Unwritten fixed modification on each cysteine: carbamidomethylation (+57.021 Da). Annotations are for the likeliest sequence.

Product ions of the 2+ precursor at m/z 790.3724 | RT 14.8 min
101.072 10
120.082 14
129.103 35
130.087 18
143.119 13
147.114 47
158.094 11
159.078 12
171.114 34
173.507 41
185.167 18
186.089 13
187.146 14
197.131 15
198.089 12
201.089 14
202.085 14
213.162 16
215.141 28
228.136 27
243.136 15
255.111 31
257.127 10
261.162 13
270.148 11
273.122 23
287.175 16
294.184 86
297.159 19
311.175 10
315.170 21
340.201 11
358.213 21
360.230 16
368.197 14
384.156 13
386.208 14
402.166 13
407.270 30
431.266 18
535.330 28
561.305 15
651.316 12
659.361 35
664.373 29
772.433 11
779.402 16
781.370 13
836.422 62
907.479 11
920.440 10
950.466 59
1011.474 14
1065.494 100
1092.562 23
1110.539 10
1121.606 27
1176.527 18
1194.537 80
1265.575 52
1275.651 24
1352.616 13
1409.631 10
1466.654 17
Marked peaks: y1 +K = 147.114, y2 +F = 294.184, y3 +I = 407.270, y4 +Q = 535.330, y5 +E = 664.373, y6 +D = 779.402, y7 +G = 836.422, y8 +N = 950.466, y9 +D = 1065.494, y10 +E = 1194.537, y11 +A = 1265.575, y12 +S = 1352.616, y13 +G = 1409.631, y14 +G = 1466.654, b2 +LG = 171.114, b3 +G = 228.136, b4 +S = 315.170, b5 +A = 386.208, y1-H2O = 129.103, y1-NH3 = 130.087, y10-H2O = 1176.527, b4-H2O = 297.159, b5-H2O = 368.197, a2 = 143.119, a4 = 287.175, a5 = 358.213, parent-H2O++ = 781.370, SA internal = 159.078, AE internal = 201.089, GGS internal = 202.085, IF internal = 261.162, GGSA internal = 273.122, imm Q = 101.072, imm F = 120.082
Suggested sequence: LGGSAEDNGDEQIFK
Estimated confidence: firm
Other possibilities: none found
Elemental formula: C66H102N18O27 | Share of listed intensity explained: 66% | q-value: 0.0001 | Protein's organism: Saccharomyces cerevisiae | Neutral mass: 1578.730 Da | Order taken from the database: none

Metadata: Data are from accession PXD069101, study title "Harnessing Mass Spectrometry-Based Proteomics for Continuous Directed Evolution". The biological material was derived from Saccharomyces cerevisiae. Yeast OrthoRep populations carrying the Arabidopsis methionine synthases AtMS1 or AtMS2 were continuously evolved under rising selenomethionine in methionine-free medium. Label-free untargeted proteomics compared evolved with unevolved (starter) populations of each enzyme to assess target enzyme abundance and host methionine metabolic adaptation. The sample: method: nano C18 LC, Orbitrap Fusion DDA, label-free. Proteins were digested with trypsin. Fragmented by HCD.